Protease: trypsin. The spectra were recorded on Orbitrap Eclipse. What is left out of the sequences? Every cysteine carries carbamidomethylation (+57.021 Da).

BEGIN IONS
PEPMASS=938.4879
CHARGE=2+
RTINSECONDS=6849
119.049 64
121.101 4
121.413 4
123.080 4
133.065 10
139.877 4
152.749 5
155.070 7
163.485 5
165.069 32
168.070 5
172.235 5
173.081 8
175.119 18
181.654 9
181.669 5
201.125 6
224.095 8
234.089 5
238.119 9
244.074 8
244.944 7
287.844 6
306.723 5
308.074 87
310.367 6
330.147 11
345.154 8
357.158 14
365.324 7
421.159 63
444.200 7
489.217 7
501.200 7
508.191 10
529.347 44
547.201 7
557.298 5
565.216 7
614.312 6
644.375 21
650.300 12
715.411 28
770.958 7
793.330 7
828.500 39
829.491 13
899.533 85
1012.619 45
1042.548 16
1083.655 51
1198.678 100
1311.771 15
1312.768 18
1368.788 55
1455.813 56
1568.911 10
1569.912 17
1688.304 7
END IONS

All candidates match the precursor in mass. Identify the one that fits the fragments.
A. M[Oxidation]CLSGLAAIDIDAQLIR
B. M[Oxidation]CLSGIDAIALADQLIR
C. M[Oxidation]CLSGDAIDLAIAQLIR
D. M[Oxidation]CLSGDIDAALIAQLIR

M[Oxidation]CLSGIDAIALADQLIR, labeled B. Count of matched b and y ions: 13 for A, 18 for B, 11 for C and 12 for D.

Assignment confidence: very high
Annotated peaks: 175.12 is y1, 201.13 is int(LS), 244.07 is b2-CH4SO, 308.07 is b2, 357.16 is b3-CH4SO, 421.16 is b3, 508.19 is b4, 529.35 is y4, 547.20 is b5-H2O, 565.22 is b5, 644.38 is y5, 715.41 is y6, 793.33 is b7, 828.50 is y7, 899.53 is y8, 1012.62 is y9, 1083.66 is y10, 1198.68 is y11, 1311.77 is y12, 1312.77 is y12 13C, 1368.79 is y13, 1455.81 is y14, 1568.91 is y15, 1569.91 is y15 13C